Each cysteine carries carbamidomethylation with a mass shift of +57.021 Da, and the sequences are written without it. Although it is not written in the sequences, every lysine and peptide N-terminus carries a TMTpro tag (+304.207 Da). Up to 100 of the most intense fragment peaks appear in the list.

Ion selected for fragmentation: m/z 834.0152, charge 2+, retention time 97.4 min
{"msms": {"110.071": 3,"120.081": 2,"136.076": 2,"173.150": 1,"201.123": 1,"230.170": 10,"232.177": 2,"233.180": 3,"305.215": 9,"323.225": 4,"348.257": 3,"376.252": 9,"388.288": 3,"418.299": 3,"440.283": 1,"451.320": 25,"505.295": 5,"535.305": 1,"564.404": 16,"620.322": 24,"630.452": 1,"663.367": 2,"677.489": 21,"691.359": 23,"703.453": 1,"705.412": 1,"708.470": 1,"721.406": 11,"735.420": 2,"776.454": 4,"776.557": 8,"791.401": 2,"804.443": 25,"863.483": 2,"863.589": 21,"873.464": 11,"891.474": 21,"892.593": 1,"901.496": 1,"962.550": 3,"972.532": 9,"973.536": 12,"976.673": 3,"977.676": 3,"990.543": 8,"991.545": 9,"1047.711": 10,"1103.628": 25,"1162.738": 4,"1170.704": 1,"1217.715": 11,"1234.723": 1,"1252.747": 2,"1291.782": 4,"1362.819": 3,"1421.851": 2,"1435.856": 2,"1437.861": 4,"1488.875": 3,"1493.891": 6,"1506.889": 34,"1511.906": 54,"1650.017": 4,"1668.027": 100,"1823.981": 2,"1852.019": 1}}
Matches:
1) AEDAISVLLK (prob. 0.99)
Calculated monoisotopic mass: 1666.0162 Da
Bonds covered: 9 of 9
Observed mass: 1666.016 Da
Explained peaks:
201.12 internal IS
305.22 tag ion
348.26 a1
376.25 b1
451.32 y1
505.30 b2
564.40 y2
620.32 b3
663.37 a4
677.49 y3
691.36 b4
776.56 y4
804.44 b5
863.48 a6
863.59 y5
873.46 b6-H2O
891.47 b6
962.55 a7
972.53 b7-H2O
976.67 y6
977.68 y6 iso1
990.54 b7
991.55 b7 iso1
1047.71 y7
1103.63 b8
1162.74 y8
1291.78 y9

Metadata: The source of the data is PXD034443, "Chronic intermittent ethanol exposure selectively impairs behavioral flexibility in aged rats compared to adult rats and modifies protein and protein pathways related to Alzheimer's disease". Organism(s): Rattus norvegicus. Sample conditions: material: hippocampus; time: young adult (8 weeks old at start); tmt mix: ethanol gavage and water gavage rats; fraction: 7. The enzyme used for digestion was trypsin. Source instrument: Q Exactive HF.